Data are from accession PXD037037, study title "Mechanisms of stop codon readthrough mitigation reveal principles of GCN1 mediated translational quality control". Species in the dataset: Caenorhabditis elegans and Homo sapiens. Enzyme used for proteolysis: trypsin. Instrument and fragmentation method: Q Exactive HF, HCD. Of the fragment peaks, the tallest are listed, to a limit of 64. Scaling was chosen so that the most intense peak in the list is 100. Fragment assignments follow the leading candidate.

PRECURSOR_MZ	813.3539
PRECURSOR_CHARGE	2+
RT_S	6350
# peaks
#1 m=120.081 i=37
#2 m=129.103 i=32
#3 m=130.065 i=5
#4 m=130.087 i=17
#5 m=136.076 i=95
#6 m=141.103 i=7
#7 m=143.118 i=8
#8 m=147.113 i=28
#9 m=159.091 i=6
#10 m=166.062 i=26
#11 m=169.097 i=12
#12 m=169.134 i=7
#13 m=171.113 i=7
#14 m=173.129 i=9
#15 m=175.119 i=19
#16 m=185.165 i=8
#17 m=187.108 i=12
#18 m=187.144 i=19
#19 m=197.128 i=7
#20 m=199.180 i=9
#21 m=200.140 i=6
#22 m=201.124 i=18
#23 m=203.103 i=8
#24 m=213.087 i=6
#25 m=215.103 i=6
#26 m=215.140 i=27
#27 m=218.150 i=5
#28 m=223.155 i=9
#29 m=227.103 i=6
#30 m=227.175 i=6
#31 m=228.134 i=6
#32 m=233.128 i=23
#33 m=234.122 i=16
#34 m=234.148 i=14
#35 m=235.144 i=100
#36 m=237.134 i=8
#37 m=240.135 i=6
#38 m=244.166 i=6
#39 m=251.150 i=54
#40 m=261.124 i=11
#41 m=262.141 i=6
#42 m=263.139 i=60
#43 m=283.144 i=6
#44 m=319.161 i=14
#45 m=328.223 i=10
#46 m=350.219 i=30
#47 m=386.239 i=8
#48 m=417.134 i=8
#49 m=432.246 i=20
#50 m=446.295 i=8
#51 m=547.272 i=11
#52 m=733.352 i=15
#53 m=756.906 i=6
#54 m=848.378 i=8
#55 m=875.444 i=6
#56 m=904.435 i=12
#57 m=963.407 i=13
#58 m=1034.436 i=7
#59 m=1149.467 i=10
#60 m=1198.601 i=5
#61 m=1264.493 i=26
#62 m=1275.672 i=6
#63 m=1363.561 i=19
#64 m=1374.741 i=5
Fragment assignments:
  235.144 a2
  136.076 immonium Y
  263.139 b2
  129.103 y1-H2O
  147.113 y1
  1264.493 y11
  432.246 y4
  1363.561 y12
  130.087 y1-NH3
  733.352 y6
  319.161 y3
  963.407 y8
  187.108 internal VD-CO
  547.272 y5
  1149.467 y10
  848.378 y7
  143.118 internal LG-CO
  171.113 internal LG
  1034.436 y9
  215.103 internal VD
  159.091 immonium W
  262.141 y2
Proposed sequence: VYVDDADDWDLGDK
Assignment confidence: secure
Alternative assignments: none close
Mods: none | Chemical formula: C71H100N16O28 | Precursor error: +2.4 ppm | Observed mass: 1624.693 Da | Order taken from the database: V1-Y2